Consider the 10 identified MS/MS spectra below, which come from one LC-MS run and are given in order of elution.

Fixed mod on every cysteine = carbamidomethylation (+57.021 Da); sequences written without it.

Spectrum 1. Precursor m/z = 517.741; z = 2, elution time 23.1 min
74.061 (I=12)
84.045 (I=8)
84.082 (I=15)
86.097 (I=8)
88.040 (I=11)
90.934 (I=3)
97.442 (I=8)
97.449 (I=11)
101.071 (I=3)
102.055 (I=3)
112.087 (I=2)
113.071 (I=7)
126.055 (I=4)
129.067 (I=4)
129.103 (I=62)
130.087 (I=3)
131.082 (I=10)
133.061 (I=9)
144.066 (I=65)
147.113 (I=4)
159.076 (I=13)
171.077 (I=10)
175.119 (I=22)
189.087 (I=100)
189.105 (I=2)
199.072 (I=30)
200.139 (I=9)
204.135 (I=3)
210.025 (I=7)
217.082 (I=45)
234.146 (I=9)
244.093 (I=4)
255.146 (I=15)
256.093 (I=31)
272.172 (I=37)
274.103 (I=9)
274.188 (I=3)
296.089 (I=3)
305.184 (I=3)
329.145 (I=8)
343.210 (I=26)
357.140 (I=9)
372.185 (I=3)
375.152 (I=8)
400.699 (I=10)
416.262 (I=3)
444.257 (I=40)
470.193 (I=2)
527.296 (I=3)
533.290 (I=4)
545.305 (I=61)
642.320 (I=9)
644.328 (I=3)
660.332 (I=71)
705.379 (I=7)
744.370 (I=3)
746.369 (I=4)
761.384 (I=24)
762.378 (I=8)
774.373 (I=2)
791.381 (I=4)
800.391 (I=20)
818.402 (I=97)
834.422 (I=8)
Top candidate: DTGTDTTAPR - confident, 99%
Annotation:
  74.061 immonium T
  88.040 a1
  112.087 immonium R-NH3
  131.082 internal TG-CO
  159.076 internal TG
  175.119 y1
  189.087 a2
  199.072 b2-H2O
  217.082 b2
  255.146 y2-NH3
  256.093 b3-H2O
  272.172 y2
  274.103 b3
  343.210 y3
  357.140 b4-H2O
  372.185 y7-H2O^2+
  375.152 b4
  400.699 y8-H2O^2+
  444.257 y4
  527.296 y5-H2O
  545.305 y5
  642.320 y6-H2O
  660.332 y6
  761.384 y7
  800.391 y8-H2O
  818.402 y8

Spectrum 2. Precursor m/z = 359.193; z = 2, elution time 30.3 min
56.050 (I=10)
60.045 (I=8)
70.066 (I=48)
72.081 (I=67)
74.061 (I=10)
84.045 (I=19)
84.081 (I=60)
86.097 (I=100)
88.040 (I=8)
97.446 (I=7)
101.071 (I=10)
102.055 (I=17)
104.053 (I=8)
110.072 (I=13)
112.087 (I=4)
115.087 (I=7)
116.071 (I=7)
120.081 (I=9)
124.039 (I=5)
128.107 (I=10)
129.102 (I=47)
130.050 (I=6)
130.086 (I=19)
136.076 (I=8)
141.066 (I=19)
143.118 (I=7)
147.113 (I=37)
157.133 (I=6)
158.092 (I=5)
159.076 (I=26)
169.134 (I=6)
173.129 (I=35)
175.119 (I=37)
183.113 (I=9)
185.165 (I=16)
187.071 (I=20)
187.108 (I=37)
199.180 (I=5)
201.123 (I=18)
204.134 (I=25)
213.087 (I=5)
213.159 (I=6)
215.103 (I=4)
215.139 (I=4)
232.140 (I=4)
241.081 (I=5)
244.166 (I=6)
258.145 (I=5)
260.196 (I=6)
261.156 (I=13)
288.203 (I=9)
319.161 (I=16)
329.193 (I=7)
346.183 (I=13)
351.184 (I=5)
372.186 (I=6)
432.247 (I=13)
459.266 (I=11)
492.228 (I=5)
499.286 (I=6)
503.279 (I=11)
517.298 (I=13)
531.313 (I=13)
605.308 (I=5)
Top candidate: GEVLDGK - fairly confident, 95%
Annotation:
  72.081 immonium V
  84.045 immonium E-H2O
  84.081 immonium K-NH3
  86.097 immonium L/I
  88.040 immonium D
  102.055 immonium E
  129.102 y1-H2O
  130.086 y1-NH3
  147.113 y1
  159.076 a2
  187.071 b2
  187.108 y2-NH3
  204.134 y2
  258.145 a3
  319.161 y3
  432.247 y4
  531.313 y5

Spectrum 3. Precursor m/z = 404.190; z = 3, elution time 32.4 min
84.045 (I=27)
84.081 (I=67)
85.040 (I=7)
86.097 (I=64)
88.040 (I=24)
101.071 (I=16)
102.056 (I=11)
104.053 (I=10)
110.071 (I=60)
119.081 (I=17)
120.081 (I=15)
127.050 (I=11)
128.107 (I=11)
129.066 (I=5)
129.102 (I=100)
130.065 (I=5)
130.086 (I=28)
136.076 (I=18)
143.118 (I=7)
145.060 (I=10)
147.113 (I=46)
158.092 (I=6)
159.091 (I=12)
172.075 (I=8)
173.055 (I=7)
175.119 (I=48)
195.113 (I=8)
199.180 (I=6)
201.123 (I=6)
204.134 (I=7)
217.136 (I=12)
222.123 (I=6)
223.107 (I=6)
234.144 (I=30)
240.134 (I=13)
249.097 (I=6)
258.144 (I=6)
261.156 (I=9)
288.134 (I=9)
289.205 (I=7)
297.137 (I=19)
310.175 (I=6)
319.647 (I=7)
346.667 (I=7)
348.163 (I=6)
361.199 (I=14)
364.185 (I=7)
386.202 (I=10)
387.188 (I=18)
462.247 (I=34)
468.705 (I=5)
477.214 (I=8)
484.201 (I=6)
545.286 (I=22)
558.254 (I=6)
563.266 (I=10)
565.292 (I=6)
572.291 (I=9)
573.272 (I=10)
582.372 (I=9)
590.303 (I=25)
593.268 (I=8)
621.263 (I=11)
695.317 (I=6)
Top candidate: (pyro)-QKEDHQTWR - confident, 99%
Annotation:
  84.045 a1
  84.081 immonium K-NH3
  88.040 immonium D
  101.071 immonium Q
  102.056 immonium E
  110.071 immonium H
  158.092 y1-NH3
  159.091 immonium W
  175.119 y1
  222.123 b2-H2O
  223.107 b2-NH3
  240.134 b2
  361.199 y2
  364.185 y5^2+
  462.247 y3
  477.214 y7-H2O^2+
  484.201 b4
  572.291 y4-H2O
  573.272 y4-NH3
  590.303 y4
  593.268 a5
  621.263 b5

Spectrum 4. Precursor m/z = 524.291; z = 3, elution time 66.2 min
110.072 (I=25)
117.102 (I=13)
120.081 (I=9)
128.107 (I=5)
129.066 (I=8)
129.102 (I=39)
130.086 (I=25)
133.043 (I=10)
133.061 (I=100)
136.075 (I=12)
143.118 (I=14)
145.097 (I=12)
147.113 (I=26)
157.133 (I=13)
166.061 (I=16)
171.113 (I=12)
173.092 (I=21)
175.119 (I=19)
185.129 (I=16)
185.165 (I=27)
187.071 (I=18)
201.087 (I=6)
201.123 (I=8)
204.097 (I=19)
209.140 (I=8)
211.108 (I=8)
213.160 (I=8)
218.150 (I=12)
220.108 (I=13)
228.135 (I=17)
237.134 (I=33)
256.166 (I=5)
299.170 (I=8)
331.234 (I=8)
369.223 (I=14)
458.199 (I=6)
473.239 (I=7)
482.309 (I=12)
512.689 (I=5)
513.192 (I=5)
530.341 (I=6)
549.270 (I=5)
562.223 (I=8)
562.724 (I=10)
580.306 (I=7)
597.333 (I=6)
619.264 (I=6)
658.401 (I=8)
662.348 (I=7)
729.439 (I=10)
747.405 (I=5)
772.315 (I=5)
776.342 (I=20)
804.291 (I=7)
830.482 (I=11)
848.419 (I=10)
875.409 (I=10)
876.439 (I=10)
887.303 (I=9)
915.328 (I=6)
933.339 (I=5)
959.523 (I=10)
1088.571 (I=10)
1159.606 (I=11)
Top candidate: VQALAEETAQNLKR - fairly confident, 90%
Annotation:
  175.119 y1
  211.108 b2-NH3
  228.135 b2
  299.170 b3
  530.341 y4
  580.306 y10^2+
  658.401 y5
  729.439 y6
  830.482 y7
  959.523 y8
  1088.571 y9
  1159.606 y10

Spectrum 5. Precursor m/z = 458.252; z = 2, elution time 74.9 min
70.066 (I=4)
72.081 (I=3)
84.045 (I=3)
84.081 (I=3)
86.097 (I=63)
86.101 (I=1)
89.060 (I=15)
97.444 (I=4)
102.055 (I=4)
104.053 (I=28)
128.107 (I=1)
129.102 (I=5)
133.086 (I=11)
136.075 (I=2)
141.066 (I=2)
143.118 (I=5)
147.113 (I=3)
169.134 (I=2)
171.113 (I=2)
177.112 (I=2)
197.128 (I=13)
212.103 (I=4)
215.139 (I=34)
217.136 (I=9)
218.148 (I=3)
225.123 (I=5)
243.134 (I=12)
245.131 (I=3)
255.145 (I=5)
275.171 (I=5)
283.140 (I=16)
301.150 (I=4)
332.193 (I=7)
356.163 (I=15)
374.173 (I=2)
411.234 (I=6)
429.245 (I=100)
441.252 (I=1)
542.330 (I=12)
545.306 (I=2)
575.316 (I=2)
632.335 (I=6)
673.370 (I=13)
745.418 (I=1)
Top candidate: ELMIPGGAK - confident, 99%
Annotation:
  70.066 immonium P
  84.045 immonium E-H2O
  84.081 immonium K-NH3
  86.097 immonium L/I
  102.055 a1
  104.053 immonium M
  129.102 y1-H2O
  147.113 y1
  212.103 internal PGG
  215.139 a2
  217.136 internal LM-CO
  218.148 y2
  225.123 b2-H2O
  243.134 b2
  245.131 internal LM
  275.171 y3
  283.140 internal PGGA
  332.193 y4
  356.163 b3-H2O
  374.173 b3
  429.245 y5
  542.330 y6
  673.370 y7

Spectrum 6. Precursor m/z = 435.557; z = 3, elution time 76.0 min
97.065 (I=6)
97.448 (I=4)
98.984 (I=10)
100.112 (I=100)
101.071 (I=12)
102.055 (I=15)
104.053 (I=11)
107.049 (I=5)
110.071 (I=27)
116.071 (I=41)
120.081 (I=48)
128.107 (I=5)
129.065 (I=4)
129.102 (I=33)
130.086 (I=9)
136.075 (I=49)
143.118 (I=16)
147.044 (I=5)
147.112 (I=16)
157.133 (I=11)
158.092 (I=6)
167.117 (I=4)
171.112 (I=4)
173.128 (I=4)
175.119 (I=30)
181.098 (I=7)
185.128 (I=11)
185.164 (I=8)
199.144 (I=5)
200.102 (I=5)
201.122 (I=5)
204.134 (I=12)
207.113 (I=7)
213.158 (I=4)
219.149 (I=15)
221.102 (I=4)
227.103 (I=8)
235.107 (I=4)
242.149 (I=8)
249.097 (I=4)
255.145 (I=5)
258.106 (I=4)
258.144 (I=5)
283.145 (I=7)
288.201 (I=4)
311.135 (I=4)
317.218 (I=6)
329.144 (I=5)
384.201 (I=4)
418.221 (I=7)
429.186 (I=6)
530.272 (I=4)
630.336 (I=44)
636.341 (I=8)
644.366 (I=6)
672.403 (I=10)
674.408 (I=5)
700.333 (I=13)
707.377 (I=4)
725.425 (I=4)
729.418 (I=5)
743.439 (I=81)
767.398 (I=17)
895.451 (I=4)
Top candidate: VFYQHPNLMR - fairly confident, 90%
Annotation:
  101.071 immonium Q
  104.053 immonium M
  110.071 immonium H
  120.081 immonium F
  136.075 immonium Y
  158.092 y1-NH3
  175.119 y1
  219.149 a2
  384.201 y6^2+
  429.186 internal YQH
  630.336 y5
  767.398 y6
  895.451 y7

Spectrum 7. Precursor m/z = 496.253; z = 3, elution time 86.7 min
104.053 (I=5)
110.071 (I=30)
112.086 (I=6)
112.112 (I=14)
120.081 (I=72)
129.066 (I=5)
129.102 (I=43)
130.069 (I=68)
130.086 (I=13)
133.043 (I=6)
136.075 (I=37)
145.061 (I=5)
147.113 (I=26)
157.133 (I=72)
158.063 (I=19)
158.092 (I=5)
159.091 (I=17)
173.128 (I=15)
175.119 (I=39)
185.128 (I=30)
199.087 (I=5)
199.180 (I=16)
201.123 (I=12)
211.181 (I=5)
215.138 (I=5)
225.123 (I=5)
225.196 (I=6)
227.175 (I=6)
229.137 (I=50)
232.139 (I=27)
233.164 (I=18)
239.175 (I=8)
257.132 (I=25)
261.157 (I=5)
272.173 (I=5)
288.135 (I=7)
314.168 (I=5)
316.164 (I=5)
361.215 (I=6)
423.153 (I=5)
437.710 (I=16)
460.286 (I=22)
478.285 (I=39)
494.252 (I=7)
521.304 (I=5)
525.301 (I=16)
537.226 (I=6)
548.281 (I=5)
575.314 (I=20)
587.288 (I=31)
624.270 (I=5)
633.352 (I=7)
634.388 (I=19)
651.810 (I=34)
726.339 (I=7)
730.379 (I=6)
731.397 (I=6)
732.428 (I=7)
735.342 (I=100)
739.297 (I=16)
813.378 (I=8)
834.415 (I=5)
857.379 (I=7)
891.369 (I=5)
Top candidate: ALEWLGADRNEGR - confident, 99%
Annotation:
  112.086 immonium R-NH3
  157.133 a2
  158.092 y1-NH3
  159.091 immonium W
  175.119 y1
  185.128 b2
  232.139 y2
  314.168 b3
  316.164 y5^2+
  437.710 y8^2+
  494.252 y9^2+
  587.288 y10^2+
  651.810 y11^2+
  857.379 y8-NH3

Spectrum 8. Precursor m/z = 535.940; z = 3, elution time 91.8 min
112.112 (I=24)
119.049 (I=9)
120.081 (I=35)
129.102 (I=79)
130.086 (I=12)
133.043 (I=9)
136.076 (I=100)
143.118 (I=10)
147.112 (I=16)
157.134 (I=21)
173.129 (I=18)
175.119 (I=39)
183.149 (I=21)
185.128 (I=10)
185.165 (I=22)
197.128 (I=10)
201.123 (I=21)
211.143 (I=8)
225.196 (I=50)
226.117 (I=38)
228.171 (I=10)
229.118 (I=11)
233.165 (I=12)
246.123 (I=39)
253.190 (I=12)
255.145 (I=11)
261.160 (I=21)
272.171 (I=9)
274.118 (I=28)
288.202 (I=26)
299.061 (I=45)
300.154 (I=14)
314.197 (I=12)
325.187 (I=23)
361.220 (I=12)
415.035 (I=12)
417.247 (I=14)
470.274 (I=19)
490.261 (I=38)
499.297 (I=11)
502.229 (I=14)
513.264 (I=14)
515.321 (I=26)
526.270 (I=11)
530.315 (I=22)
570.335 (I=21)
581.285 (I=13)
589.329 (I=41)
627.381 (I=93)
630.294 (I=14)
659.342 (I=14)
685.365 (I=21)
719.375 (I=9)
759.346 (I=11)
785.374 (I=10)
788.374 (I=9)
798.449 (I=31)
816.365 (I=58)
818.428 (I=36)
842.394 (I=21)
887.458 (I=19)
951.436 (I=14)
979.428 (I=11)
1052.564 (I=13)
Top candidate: RELACEGYPIELR - confident, 99%
Annotation:
  133.043 immonium C(cam)
  136.076 immonium Y
  175.119 y1
  288.202 y2
  314.197 y5^2+
  417.247 y3
  470.274 b4
  627.381 y5
  630.294 b5
  759.346 b6
  788.374 a7
  816.365 b7
  951.436 a8
  979.428 b8

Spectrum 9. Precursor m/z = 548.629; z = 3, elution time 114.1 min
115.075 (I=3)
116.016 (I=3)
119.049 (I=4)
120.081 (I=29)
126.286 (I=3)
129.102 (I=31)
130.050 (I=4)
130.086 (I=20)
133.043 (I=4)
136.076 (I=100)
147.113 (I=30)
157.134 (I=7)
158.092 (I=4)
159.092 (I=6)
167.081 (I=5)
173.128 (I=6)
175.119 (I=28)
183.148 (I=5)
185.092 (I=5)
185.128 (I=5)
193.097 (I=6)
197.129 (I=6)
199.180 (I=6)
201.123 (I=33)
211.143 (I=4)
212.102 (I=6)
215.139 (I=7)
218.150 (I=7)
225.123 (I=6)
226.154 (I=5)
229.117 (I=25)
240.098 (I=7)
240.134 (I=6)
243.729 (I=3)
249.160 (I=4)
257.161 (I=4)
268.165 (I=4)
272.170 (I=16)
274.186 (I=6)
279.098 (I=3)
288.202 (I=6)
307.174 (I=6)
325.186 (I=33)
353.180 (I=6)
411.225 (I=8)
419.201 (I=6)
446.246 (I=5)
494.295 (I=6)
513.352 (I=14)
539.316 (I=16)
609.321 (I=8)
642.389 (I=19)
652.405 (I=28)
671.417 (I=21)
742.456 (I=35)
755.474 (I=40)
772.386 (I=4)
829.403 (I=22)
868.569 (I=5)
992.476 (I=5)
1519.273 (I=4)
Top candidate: KPLEALYGYDYLAK - confident, 99%
Annotation:
  129.102 y1-H2O
  130.086 y1-NH3
  136.076 immonium Y
  147.113 y1
  201.123 y2-NH3
  218.150 y2
  226.154 b2
  411.225 internal PLEA
  494.295 y4
  539.316 b5
  609.321 y5
  652.405 b6
  772.386 y6
  829.403 y7
  992.476 y8

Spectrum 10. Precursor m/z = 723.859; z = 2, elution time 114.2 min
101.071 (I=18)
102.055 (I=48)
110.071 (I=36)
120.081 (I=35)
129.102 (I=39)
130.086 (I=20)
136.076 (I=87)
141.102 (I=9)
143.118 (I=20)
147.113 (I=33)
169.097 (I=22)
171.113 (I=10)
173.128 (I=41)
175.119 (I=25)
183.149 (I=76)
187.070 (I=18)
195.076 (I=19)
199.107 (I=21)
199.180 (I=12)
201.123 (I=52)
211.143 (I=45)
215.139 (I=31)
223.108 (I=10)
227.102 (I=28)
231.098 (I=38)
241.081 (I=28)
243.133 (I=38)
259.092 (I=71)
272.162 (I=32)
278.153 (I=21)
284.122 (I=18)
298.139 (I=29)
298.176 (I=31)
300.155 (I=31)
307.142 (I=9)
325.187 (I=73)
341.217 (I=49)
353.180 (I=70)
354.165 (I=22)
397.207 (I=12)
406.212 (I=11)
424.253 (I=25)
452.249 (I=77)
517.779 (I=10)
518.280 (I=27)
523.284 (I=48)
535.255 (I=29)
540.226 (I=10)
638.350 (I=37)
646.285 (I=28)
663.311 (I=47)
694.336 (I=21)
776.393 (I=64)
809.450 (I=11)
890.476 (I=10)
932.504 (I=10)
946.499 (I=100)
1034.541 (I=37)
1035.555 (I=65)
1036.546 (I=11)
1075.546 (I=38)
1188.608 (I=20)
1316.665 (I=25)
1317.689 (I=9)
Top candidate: EELEGLIQEQMK - confident, 99%
Annotation:
  101.071 immonium Q
  102.055 a1
  129.102 y1-H2O
  130.086 y1-NH3
  147.113 y1
  231.098 a2
  241.081 b2-H2O
  259.092 b2
  278.153 y2
  300.155 internal LEG
  354.165 b3-H2O
  406.212 y3
  535.255 y4
  540.226 b5-H2O
  646.285 y5-NH3
  663.311 y5
  776.393 y6
  946.499 y8
  1075.546 y9
  1317.689 y11

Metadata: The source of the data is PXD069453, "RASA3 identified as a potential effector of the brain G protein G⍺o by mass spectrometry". Sample organism: Mus musculus. Sample conditions: material: whole brain lysate immunoprecipitate; treatment: anti-Gαo IP, GTPγS; dose: 100 µM nucleotide; extract: gel plug in-gel tryptic digest. Protein cleavage by trypsin. How were the spectra acquired? On Q Exactive Plus, using HCD.